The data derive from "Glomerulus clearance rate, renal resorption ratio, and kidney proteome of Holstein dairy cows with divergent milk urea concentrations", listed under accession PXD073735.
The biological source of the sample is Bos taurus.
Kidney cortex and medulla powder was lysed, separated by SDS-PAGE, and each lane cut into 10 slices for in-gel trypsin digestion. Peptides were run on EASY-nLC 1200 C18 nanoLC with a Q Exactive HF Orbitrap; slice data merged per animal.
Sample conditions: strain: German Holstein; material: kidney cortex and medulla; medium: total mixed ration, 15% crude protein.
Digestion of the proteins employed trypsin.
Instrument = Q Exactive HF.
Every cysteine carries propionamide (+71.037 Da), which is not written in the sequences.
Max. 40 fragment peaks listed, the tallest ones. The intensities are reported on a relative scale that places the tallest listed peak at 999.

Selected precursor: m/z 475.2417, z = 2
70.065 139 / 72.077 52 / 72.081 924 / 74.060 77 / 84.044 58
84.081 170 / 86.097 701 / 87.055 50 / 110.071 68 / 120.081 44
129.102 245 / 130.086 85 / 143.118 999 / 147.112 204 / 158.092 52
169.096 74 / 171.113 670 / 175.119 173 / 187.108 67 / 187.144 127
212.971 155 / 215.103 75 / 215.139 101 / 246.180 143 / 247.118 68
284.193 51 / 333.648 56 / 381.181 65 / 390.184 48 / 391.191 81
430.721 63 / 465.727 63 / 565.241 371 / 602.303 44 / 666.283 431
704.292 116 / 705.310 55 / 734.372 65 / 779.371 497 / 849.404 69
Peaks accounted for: V immonium 72.08; T immonium 74.06; E-H2O immonium 84.04; L/I immonium 86.10; a2 143.12; y1-NH3 158.09; b2 171.11; y1 175.12; int LT-CO 187.14; int LT 215.14; b3 284.19; y5 2+ 333.65; y6-H2O 2+ 381.18; y6 2+ 390.18; y3 391.19; y7-H2O 2+ 430.72; y4 565.24; y5 666.28; y6 779.37
Peptide call: AVLTCSER, probability 0.99
Mods: only the fixed ones
Precursor mass error: -1.1 ppm
Share of listed intensity explained: 73%
Protein's organism: Bos taurus